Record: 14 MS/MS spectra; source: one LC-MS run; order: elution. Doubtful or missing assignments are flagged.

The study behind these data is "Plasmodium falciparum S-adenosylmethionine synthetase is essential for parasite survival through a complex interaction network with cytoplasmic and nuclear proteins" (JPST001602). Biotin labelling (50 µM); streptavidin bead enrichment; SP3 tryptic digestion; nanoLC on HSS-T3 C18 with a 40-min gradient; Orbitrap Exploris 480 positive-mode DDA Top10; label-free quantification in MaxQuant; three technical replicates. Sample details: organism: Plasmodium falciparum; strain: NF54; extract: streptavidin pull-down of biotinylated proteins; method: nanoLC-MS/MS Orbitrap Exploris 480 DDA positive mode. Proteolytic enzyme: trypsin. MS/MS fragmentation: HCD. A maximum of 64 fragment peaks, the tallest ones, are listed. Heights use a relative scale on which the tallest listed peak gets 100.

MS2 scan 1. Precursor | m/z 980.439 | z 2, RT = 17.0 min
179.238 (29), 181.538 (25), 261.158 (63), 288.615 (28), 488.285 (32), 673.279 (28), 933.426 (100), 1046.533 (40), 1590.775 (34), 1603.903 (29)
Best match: IDNNNDNNISNDENINK [60%]; other [40%]
Neutral mass: 1958.863 Da
Ion assignments:
261.158  y2
488.285  y4
933.426  y8

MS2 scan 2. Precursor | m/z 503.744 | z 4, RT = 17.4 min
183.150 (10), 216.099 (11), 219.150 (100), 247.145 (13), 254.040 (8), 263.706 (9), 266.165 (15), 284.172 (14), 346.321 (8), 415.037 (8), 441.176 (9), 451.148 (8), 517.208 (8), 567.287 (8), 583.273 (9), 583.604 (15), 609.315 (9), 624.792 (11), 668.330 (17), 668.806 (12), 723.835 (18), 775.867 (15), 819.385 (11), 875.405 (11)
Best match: FVQSSQSDHEEINNLHK [90%]
Modified residues: none; Cleavages seen: 7 of 16; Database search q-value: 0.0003; Neutral mass: 2010.947 Da; Residues the ladder does not order: F1-V2, S5-Q6, H9-L15, H16-K17
Ion assignments:
216.099  int(QS)
219.150  a2
247.145  b2
284.172  y2
567.287  y9^2
624.792  y10^2
668.330  y11^2
723.835  y12-NH3^2
775.867  y13^2
819.385  y14^2

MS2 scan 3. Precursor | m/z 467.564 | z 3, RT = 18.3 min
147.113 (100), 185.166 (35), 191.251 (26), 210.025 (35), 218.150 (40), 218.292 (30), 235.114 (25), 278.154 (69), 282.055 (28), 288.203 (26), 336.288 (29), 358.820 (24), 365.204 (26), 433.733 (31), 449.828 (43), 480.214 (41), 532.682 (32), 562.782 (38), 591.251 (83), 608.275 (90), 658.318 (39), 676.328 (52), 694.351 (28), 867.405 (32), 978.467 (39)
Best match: KFSETTVQSDMK [90%]
Modified residues: none; Cleavages seen: 4 of 11; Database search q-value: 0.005; Neutral mass: 1399.670 Da; Residues the ladder does not order: K1-V7, S9-D10
Ion assignments:
147.113  y1
278.154  y2
480.214  y4
591.251  y5-NH3
608.275  y5
676.328  b6-H2O

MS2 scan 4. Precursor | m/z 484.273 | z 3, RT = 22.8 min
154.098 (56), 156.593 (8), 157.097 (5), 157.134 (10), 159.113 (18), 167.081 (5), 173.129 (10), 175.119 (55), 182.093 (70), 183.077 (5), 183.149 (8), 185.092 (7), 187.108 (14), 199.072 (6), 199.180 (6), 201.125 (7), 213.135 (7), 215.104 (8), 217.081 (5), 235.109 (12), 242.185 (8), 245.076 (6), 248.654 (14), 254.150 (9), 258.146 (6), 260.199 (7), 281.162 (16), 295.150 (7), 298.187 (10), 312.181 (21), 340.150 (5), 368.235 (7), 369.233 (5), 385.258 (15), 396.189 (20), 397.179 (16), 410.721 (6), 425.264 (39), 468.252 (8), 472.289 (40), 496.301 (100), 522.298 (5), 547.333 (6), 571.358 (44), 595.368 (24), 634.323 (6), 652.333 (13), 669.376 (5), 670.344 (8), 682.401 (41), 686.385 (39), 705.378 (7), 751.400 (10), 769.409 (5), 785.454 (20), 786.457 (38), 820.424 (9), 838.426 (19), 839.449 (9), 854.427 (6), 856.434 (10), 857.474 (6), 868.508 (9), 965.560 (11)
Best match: EDLKPSVSVALHR [99%]
Modified residues: none; Cleavages seen: 11 of 12; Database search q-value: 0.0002; Neutral mass: 1449.797 Da; Residues the ladder does not order: E1-D2
Ion assignments:
156.593  y2^2
157.097  int(PS-CO)
159.113  int(SV-CO)
167.081  int(PS-H2O)
175.119  y1
185.092  int(PS)
187.108  int(SV)
213.135  y3^2
217.081  a2
242.185  int(LK)
245.076  b2
248.654  y4^2
258.146  int(SVA)
295.150  y2-NH3
298.187  y5^2
312.181  y2
340.150  b3-H2O
425.264  y3
468.252  b4-H2O
496.301  y4
547.333  y10^2
595.368  y5
652.333  b6-H2O
670.344  b6
682.401  y6
751.400  b7-H2O
769.409  b7
838.426  b8-H2O
856.434  b8
868.508  y8
965.560  y9

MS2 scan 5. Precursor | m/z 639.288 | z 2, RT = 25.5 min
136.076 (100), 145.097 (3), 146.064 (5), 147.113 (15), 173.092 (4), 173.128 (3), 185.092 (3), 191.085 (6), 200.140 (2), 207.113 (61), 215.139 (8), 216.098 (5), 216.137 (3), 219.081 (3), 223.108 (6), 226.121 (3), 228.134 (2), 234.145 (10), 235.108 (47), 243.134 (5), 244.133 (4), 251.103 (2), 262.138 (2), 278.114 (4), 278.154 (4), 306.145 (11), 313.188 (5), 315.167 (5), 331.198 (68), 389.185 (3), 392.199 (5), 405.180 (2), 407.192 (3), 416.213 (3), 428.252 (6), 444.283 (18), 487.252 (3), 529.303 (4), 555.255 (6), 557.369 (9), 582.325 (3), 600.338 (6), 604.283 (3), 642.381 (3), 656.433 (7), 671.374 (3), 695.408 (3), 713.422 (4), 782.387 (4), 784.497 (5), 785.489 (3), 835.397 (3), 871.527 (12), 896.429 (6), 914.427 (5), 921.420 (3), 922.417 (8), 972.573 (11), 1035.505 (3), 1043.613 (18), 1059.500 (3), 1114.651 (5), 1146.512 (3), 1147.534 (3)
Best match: MSYNNLYNMK [99%]
Modified residues: none; Cleavages seen: 8 of 9; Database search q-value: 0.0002; Neutral mass: 1276.561 Da; Residues the ladder does not order: N5-L6
Ion assignments:
136.076  imm Y
147.113  y1
191.085  a2
219.081  b2
278.154  y2
392.199  y3
555.255  y4
782.387  y6
896.429  y7
1059.500  y8
1146.512  y9

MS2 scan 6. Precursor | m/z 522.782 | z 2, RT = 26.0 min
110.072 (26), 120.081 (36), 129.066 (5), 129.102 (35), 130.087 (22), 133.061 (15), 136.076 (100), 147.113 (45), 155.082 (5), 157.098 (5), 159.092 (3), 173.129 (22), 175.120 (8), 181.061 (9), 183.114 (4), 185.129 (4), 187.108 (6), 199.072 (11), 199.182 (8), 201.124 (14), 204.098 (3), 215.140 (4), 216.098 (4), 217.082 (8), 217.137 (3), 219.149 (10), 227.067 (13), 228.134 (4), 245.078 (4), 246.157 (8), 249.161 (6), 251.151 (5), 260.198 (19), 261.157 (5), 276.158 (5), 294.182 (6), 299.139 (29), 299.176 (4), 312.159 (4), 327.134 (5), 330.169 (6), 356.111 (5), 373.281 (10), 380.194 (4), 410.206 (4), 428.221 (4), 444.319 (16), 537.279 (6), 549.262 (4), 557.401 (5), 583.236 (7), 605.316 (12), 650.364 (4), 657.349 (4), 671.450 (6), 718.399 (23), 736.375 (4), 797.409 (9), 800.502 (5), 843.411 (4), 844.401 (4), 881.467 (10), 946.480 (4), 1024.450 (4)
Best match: EDENLALIK [99%]
Modified residues: none; Cleavages seen: 7 of 8; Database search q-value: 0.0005; Neutral mass: 1043.549 Da; Residues the ladder does not order: E1-D2
Ion assignments:
129.102  y1-H2O
130.087  y1-NH3
147.113  y1
217.082  a2
227.067  b2-H2O
245.078  b2
260.198  y2
356.111  b3-H2O
373.281  y3
444.319  y4
557.401  y5
583.236  b5-H2O
671.450  y6

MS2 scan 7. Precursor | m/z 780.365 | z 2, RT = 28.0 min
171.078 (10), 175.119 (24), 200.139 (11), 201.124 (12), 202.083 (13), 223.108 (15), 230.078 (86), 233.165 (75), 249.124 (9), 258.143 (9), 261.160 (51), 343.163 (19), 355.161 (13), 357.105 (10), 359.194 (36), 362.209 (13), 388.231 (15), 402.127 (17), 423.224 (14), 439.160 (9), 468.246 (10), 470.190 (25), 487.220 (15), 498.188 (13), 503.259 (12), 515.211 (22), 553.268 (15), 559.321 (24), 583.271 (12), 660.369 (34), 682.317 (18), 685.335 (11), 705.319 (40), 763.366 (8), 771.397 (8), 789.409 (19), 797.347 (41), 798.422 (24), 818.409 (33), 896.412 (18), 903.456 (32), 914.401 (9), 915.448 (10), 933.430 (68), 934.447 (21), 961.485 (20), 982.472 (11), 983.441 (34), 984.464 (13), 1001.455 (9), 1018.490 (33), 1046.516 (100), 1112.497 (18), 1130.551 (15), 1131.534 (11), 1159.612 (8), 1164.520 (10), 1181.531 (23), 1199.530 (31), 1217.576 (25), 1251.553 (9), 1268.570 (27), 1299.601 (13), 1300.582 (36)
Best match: DNLSSQTYEVFEK [90%]
Modified residues: none; Cleavages seen: 5 of 12; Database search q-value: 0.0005; Neutral mass: 1558.715 Da; Residues the ladder does not order: D1-N2, S5-Q6, T7-V10, F11-K13
Ion assignments:
202.083  a2
230.078  b2
258.143  y2-H2O
343.163  b3
423.224  y3
915.448  y7
1130.551  y9
1217.576  y10

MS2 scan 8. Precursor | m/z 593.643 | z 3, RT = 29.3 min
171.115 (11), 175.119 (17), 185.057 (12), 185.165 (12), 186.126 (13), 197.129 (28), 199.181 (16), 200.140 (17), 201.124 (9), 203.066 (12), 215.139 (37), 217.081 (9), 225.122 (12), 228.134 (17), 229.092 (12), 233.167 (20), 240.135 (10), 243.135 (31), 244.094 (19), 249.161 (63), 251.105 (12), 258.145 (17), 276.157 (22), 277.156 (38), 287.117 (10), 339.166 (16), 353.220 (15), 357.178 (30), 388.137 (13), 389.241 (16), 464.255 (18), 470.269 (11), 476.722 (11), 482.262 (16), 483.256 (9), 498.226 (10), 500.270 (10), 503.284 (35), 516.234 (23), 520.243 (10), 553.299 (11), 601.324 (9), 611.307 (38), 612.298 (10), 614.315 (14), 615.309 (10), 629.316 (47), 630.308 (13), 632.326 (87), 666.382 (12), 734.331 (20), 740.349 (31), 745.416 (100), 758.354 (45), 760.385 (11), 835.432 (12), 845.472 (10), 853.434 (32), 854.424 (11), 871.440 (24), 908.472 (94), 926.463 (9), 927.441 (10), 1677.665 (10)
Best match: EIKEEEIYLENLEK [99%]
Modified residues: none; Cleavages seen: 10 of 13; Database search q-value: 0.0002; Neutral mass: 1777.907 Da; Residues the ladder does not order: E1-I2, K3-E4, E13-K14
Ion assignments:
200.140  int(NL-CO)
215.139  a2
225.122  b2-H2O
228.134  int(NL)
243.135  b2
244.094  int(EN)
249.161  int(IY-CO)
258.145  y2-H2O
276.157  y2
277.156  int(IY)
339.166  int(LEN-H2O)
353.220  b3-H2O
357.178  int(LEN)
388.137  int(EEE)
389.241  y3
482.262  b4-H2O
500.270  b4
503.284  y4
516.234  int(KEEE)
520.243  int(YLEN)
601.324  a5
611.307  b5-H2O
612.298  b5-NH3
614.315  y5-H2O
615.309  y5-NH3
629.316  b5
630.308  b10-NH3^2
632.326  y5
740.349  b6-H2O
745.416  y6
758.354  b6
760.385  y12-NH3^2
853.434  b7-H2O
854.424  b7-NH3
871.440  b7
908.472  y7

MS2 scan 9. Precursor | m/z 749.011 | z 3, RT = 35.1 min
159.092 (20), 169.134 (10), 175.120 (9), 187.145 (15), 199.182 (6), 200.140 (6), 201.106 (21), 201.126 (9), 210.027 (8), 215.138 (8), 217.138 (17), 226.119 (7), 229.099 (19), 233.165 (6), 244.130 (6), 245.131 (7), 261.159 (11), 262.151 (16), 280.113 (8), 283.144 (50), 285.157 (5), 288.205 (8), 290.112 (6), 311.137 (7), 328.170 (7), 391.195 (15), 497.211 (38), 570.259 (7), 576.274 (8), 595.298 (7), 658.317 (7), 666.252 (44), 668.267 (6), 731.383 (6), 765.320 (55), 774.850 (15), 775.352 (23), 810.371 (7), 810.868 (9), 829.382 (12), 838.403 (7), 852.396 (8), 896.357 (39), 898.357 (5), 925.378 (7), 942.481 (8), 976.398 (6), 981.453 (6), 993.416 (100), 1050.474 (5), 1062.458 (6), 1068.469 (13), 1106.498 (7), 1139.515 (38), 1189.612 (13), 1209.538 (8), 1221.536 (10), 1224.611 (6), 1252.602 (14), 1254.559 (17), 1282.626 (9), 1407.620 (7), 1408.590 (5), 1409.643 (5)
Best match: FYGNLDKWDIPMVC[Carbamidomethyl]DESR [99%]
Modified residues: carbamidomethylation on C14; Cleavages seen: 12 of 17; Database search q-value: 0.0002; Neutral mass: 2244.011 Da; Residues the ladder does not order: F1-Y2, G3-L5, D6-K7, C14-D15
Ion assignments:
159.092  imm W
175.120  y1
201.106  int(PM-CO)
229.099  int(PM)
244.130  int(DK)
262.151  y2
283.144  a2
285.157  int(GNL)
311.137  b2
328.170  int(PMV)
391.195  y3
497.211  y8^2
570.259  b9^2
595.298  b5
666.252  y5
765.320  y6
838.403  b7
896.357  y7
976.398  y8-NH3
993.416  y8
1106.498  y9
1139.515  b9
1221.536  y10
1224.611  a10
1252.602  b10
1407.620  y11

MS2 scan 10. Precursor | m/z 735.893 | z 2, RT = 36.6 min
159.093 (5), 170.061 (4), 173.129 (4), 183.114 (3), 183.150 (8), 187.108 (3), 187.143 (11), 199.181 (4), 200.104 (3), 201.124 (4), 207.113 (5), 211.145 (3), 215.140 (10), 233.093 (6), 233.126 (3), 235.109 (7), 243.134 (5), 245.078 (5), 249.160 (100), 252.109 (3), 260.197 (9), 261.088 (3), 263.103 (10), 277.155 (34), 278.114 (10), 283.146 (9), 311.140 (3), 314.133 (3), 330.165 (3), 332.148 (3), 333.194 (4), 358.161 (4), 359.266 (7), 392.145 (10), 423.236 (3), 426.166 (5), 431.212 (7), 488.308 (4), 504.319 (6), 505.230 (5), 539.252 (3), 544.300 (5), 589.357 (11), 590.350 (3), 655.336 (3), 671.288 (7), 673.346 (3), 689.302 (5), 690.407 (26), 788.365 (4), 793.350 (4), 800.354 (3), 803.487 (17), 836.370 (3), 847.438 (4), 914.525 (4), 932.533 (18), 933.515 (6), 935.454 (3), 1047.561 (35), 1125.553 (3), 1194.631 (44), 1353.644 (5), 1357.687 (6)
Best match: LYFDEITTEVIK [99%]
Modified residues: none; Cleavages seen: 10 of 11; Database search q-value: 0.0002; Neutral mass: 1469.771 Da; Residues the ladder does not order: I11-K12
Ion assignments:
187.143  int(IT-CO)
215.140  int(IT)
235.109  int(FD-CO)
243.134  int(EI)
245.078  int(DE)
249.160  a2
260.197  y2
263.103  int(FD)
277.155  b2
283.146  int(YF-CO)
311.140  int(YF)
314.133  int(TTE-H2O)
330.165  int(TEV)
332.148  int(TTE)
358.161  int(DEI)
359.266  y3
392.145  int(FDE)
426.166  int(YFD)
431.212  int(TTEV)
488.308  y4
505.230  int(FDEI)
539.252  b4
589.357  y5
690.407  y6
803.487  y7
914.525  y8-H2O
932.533  y8
1047.561  y9
1194.631  y10
1357.687  y11

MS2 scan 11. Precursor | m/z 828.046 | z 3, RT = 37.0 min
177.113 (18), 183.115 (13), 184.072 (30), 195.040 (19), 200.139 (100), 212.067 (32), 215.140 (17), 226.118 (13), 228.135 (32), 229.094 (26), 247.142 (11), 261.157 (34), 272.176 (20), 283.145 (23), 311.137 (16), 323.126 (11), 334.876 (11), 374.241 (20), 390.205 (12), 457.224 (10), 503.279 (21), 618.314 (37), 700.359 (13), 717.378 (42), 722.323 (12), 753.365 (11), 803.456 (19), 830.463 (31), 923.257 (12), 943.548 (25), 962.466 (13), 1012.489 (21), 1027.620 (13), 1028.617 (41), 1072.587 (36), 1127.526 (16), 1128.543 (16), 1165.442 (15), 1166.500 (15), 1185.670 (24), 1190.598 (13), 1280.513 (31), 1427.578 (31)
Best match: NNDDDDDDSYKIELIVDELNK [99%]
Modified residues: none; Cleavages seen: 11 of 20; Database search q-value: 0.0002; Neutral mass: 2481.116 Da; Residues the ladder does not order: D5-K11, N20-K21
Ion assignments:
212.067  b2-NH3
229.094  b2
261.157  y2
374.241  y3
503.279  y4
618.314  y5
700.359  y6-NH3
717.378  y6
830.463  y7
943.548  y8
1012.489  y17^2
1072.587  y9
1127.526  y19^2
1185.670  y10

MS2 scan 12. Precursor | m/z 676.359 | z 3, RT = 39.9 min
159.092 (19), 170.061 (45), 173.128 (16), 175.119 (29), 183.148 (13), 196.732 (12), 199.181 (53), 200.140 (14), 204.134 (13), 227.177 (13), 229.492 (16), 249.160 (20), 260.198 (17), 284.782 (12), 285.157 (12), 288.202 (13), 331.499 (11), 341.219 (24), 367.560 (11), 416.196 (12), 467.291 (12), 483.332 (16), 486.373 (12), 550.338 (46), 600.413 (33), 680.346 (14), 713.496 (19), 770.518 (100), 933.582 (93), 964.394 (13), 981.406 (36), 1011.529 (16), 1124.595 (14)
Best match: MKNEFEDSIYGINLLIK [90%]
Modified residues: none; Cleavages seen: 7 of 16; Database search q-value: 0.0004; Neutral mass: 2026.055 Da; Residues the ladder does not order: M1-S8, I16-K17
Ion assignments:
199.181  int(LL-CO)
227.177  int(LL)
260.198  y2
285.157  int(GIN)
341.219  int(INL)
467.291  y8^2
486.373  y4
600.413  y5
713.496  y6
770.518  y7
933.582  y8
981.406  b8

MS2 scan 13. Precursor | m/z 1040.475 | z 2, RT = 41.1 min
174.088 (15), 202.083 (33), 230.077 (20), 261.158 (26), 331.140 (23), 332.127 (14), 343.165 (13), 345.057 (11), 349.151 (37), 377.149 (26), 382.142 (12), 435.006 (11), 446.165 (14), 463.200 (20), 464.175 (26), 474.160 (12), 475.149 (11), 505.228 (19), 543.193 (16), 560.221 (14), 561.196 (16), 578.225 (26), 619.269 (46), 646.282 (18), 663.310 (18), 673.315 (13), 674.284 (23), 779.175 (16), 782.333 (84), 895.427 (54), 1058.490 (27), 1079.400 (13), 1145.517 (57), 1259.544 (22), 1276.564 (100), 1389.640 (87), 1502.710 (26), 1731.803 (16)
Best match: NSFNDIIMSYIYNDENK [99%]
Modified residues: none; Cleavages seen: 13 of 16; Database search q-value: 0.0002; Neutral mass: 2078.935 Da; Residues the ladder does not order: N1-S2, D14-E15, N16-K17
Ion assignments:
174.088  a2
202.083  b2
230.077  int(ND)
261.158  y2
331.140  b3-H2O
332.127  b3-NH3
343.165  int(NDI)
349.151  b3
377.149  int(FND)
446.165  b4-NH3
463.200  b4
505.228  y4
560.221  b5-H2O
561.196  b5-NH3
578.225  b5
619.269  y5
674.284  b6-NH3
782.333  y6
895.427  y7
1058.490  y8
1145.517  y9
1259.544  y10-NH3
1276.564  y10
1389.640  y11
1502.710  y12
1731.803  y14

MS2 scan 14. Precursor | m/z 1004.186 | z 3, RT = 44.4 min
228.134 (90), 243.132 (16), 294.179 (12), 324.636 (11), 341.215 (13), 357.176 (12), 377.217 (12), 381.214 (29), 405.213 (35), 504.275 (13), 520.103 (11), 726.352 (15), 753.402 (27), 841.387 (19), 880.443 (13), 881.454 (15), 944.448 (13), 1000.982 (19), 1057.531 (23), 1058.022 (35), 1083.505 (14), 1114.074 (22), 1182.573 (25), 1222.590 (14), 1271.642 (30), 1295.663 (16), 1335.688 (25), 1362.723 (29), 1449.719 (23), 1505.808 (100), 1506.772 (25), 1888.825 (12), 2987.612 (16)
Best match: LNLENSIIIIDEGHNIENVAEEAVSFK [99%]
Modified residues: none; Cleavages seen: 13 of 26; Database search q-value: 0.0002; Neutral mass: 3009.536 Da; Residues the ladder does not order: L1-N2, E4-I7, D11-H14, E17-V19, E21-V24, F26-K27
Ion assignments:
228.134  b2
243.132  int(LE)
294.179  y2
341.215  b3
357.176  int(NLE)
381.214  y3
405.213  y7^2
880.443  y8
881.454  y8 isotope
944.448  y17^2
1000.982  y18^2
1057.531  y19^2
1114.074  y20^2
1222.590  y11
1335.688  y12
1449.719  y13